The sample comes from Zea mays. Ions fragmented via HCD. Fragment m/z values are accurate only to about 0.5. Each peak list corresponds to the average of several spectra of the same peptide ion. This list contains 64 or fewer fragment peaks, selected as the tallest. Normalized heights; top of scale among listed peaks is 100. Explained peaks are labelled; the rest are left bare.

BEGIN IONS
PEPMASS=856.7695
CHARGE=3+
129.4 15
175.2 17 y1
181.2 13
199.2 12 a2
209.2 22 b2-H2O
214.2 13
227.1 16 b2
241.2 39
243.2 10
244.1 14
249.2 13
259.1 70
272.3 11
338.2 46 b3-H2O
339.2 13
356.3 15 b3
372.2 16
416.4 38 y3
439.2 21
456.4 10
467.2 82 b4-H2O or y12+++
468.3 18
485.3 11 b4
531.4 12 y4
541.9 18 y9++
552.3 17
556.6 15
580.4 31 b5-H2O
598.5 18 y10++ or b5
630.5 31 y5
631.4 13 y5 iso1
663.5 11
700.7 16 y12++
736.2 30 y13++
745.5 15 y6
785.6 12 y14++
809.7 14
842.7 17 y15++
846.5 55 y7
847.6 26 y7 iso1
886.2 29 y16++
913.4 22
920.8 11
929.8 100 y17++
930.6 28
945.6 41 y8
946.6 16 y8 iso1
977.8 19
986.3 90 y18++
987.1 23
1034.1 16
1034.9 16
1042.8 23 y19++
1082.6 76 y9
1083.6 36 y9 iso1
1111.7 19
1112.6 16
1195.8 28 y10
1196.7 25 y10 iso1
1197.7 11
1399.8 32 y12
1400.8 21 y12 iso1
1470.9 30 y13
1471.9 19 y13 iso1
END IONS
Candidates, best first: {"EPEEIISSNVAGFIHVTDVDIQR": "99%"}
Mods: none
Molecular formula: C112H178N30O39
Calculated monoisotopic mass: 2567.2867 Da
Share of listed intensity explained: 68%
Order taken from the database: E1-P2, G12-F13, I21-Q22